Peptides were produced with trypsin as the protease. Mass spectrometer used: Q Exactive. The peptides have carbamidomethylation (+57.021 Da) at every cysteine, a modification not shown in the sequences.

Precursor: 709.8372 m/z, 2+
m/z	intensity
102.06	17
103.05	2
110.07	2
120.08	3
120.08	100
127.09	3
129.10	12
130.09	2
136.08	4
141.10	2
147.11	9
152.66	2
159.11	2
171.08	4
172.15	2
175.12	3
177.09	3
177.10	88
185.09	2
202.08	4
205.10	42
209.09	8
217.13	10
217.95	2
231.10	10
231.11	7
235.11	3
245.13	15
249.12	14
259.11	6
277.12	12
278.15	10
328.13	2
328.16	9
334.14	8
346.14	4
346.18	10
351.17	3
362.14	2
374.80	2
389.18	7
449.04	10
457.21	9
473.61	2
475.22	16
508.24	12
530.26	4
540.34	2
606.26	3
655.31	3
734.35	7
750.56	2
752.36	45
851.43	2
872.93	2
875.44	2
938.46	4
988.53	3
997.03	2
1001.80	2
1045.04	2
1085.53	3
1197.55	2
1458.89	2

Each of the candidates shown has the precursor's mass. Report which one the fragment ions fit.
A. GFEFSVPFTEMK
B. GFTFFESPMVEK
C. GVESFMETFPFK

Option A. Ion types: b and y; matched: 10 for A, 2 for B and 1 for C.

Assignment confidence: confident
Assignments: 102.06 is Imm-E; 120.08 is Imm-F; 129.10 is y1-H2O; 130.09 is y1-NH3; 147.11 is y1; 177.10 is a2; 205.10 is b2; 217.13 is PF-CO internal; 231.10 is TE internal; 231.11 is FT-H2O internal; 235.11 is FS internal; 245.13 is PF internal; 249.12 is FT internal; 259.11 is FE-H2O internal; 277.12 is FE internal; 278.15 is y2; 328.16 is PFT-H2O internal; 334.14 is b3; 346.18 is PFT internal; 362.14 is TEM internal; 389.18 is y3-H2O; 475.22 is PFTE internal; 508.24 is y4; 606.26 is PFTEM internal; 655.31 is y5; 734.35 is y6-H2O; 752.36 is y6; 851.43 is y7; 938.46 is y8; 1085.53 is y9; 1197.55 is y10-NH3